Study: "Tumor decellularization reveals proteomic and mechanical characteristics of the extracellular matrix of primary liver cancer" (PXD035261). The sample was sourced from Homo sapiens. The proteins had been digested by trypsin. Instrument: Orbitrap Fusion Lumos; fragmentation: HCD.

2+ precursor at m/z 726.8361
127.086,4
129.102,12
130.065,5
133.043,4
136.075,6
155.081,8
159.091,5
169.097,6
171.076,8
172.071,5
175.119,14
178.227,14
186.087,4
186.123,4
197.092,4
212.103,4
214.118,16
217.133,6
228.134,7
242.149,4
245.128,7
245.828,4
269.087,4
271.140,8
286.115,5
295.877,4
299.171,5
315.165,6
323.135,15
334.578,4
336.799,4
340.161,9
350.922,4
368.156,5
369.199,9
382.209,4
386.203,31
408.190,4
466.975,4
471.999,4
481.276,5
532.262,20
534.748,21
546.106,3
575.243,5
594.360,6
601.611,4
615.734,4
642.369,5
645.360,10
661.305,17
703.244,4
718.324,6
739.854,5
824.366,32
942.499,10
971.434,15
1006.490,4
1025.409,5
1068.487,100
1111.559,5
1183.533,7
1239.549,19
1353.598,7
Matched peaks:
* 175.119 = y1 +R
* 369.199 = y3 +GH
* 532.262 = y4 +Y
* 661.305 = y5 +E
* 824.366 = y6 +Y
* 971.434 = y7 +F
* 1068.487 = y8 +P
* 534.748 = y8^2
* 1239.549 = y10 +GN
* 1353.598 = y11 +N
* 214.118 = b2 +VN
* 271.140 = b3 +G
* 197.092 = b2-17
* 368.156 = b4-17
* 186.123 = a2
* 718.324 = parent-17^2
* 172.071 = int(NG)
* 212.103 = int(NP)
* 217.133 = int(PF-28)
* 245.128 = int(PF)
* 286.115 = int(NGN)
* 408.190 = int(PFY)
* 136.075 = immonium Y
Leading candidate: VNGNPFYEYGHR
Chance of being right: 99%
Modifications: none | Chemical formula: C66H89N19O19 | Mass error: -0.4 ppm | Share of listed intensity explained: 56% | Bond coverage: 10 of 11 | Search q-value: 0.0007 | From protein: Galectin-4 (LGALS4, P56470) | Neutral mass: 1451.658 Da